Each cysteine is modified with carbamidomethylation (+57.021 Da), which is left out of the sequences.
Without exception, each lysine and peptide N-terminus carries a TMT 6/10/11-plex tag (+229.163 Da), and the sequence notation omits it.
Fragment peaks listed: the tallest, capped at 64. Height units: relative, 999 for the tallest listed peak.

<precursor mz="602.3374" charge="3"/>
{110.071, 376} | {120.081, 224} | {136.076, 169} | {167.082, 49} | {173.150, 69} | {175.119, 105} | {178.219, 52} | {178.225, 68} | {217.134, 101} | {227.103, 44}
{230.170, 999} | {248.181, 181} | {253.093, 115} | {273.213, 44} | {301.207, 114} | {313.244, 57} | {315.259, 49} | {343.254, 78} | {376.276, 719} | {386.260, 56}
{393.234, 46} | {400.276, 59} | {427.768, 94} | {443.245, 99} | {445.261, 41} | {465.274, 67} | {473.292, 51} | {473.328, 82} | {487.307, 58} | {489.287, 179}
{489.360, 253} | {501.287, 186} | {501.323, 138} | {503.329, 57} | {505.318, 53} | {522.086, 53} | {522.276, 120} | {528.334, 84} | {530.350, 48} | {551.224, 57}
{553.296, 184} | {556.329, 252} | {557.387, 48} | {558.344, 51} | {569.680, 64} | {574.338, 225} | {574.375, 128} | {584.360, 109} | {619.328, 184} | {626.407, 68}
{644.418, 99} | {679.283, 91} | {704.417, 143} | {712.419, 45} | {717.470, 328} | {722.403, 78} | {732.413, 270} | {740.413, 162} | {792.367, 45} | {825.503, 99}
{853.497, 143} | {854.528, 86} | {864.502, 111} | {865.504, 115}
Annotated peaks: y1 376.276, y2 489.360, y4 717.470, y5 854.528, y5^2+ 427.768, b4 574.338, b3-H2O 443.245, b4-H2O 556.329, b6-H3PO4 740.413, b7-H3PO4 853.497, b9-H3PO4^2+ 553.296, precursor-H3PO4^3+ 569.680, immonium H 110.071, cleaved tag 230.170
Leading candidate: SGSLPS(+79.97)LHDIIK (prob. 0.80) / SGS(+79.97)LPSLHDIIK (prob. 0.10) / S(+79.97)GSLPSLHDIIK (prob. 0.05)
Too few site-determining ions to place the modification firmly.
Protein: SUN domain-containing ossification factor (Suco, Q8C341); Position in protein: 1220-1231; Measured neutral mass: 1803.990 Da

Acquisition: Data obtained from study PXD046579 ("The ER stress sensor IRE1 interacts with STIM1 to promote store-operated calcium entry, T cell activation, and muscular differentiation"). The sample is from Mus musculus. The sample: strain: mouse embryonic fibroblasts; material: cells; medium: 25 mM glucose medium; extract: Fe-NTA phosphopeptide enrichment; mixed genotypes: IRE1 knockout and IRE1 knockout with IRE1-HA re-expression. The proteins had been digested by trypsin. The instrument was Orbitrap Fusion Lumos, and the fragmentation method was HCD.